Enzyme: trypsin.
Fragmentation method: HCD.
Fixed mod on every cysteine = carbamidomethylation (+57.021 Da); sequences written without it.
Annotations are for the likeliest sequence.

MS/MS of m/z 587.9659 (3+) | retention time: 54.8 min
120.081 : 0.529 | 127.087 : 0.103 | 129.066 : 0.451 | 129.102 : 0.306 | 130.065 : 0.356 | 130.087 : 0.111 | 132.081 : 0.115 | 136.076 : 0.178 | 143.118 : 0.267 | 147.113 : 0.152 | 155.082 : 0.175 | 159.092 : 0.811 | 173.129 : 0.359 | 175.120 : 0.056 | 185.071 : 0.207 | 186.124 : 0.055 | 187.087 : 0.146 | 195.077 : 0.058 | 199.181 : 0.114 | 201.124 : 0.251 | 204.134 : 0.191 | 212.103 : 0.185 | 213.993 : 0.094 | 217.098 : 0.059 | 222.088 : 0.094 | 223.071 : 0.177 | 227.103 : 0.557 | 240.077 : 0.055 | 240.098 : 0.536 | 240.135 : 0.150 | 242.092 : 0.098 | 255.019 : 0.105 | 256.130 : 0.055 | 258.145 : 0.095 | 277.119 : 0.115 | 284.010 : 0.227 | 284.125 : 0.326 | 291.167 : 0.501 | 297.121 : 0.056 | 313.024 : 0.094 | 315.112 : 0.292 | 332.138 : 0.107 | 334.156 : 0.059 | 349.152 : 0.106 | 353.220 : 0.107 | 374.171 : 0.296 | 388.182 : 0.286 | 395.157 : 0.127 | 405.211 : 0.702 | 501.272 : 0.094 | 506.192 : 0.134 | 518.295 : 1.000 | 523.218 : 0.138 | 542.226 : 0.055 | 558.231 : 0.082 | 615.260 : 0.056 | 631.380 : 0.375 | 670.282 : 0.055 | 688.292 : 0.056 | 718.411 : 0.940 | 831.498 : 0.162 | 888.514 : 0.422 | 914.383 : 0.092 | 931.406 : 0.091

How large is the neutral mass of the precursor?
First m/z − 1.00728, then × 3: 1760.876 Da.

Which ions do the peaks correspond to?
518.295 [y5], 718.411 [y7], 159.092 [imm W], 405.211 [y4], 227.103 [int(PE)], 240.098 [b2-H2O], 120.081 [imm F], 291.167 [y3], 888.514 [y9], 631.380 [y6], 173.129 [int(LS-CO)], 284.125 [int(GPE)], 129.102 [y1-H2O], 374.171 [int(PEF)], 388.182 [y4-NH3], 201.124 [int(LS)], 204.134 [y2], 155.082 [int(GP)], 831.498 [y8], 147.113 [y1], 240.135 [int(GLS-H2O)], 523.218 [b5-H2O], 395.157 [b4-NH3], 277.119 [int(EF)], 130.087 [y1-NH3], 127.087 [int(GP-CO)], 258.145 [int(GLS)], 501.272 [y5-NH3], 334.156 [int(FW)], 297.121 [b3-H2O], 688.292 [b6], 186.124 [y2-H2O], 670.282 [b6-H2O]

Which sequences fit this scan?
EQGPEFWGLSLINSGK
Confidence: 99%

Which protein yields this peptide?
Zinc finger and SCAN domain-containing protein 20 (ZSCAN20, P17040), residues 269 to 284.

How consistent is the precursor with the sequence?
Expected m/z 587.9651; deviation +1.4 ppm.

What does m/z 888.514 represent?
Ion: y9. m/z: 888.514. Corresponds to the last 9 residues (GLSLINSGK), charge 1+.

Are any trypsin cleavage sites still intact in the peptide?
Zero.